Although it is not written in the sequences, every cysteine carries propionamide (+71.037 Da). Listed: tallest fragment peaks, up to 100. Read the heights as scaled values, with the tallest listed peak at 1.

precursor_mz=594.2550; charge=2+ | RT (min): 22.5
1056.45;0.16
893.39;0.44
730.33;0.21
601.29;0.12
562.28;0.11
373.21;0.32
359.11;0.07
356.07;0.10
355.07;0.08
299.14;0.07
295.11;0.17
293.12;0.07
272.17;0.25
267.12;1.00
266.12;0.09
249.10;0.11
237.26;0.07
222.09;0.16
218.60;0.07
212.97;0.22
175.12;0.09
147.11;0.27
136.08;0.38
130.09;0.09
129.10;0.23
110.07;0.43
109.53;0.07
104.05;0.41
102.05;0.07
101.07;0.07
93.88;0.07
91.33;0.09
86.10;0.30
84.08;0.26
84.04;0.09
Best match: MYYENNPEK
Estimated probability: 99%
PTMs: none; Elemental formula: C52H74N12O18S; Mass error: -0.9 ppm; Intensity explained: 62%; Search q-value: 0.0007; Residues the ladder does not order: P7-E8
Assigned peaks: 84.04 = imm E-H2O, 84.08 = imm K-NH3, 102.05 = imm E, 104.05 = imm M, 129.10 = y1-H2O, 130.09 = y1-NH3, 136.08 = imm Y, 147.11 = y1, 267.12 = a2, 295.11 = b2, 373.21 = y3, 601.29 = y5, 730.33 = y6, 893.39 = y7, 1056.45 = y8

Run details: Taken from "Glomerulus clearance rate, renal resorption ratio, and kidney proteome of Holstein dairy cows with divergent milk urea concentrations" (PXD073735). Source species: Bos taurus. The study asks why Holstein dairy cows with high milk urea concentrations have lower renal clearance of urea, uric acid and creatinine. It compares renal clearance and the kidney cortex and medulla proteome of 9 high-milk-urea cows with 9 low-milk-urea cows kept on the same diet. Conditions of this sample: strain: German Holstein; material: kidney cortex and medulla; medium: total mixed ration, 15% crude protein. Digest: trypsin. Measured on Q Exactive HF.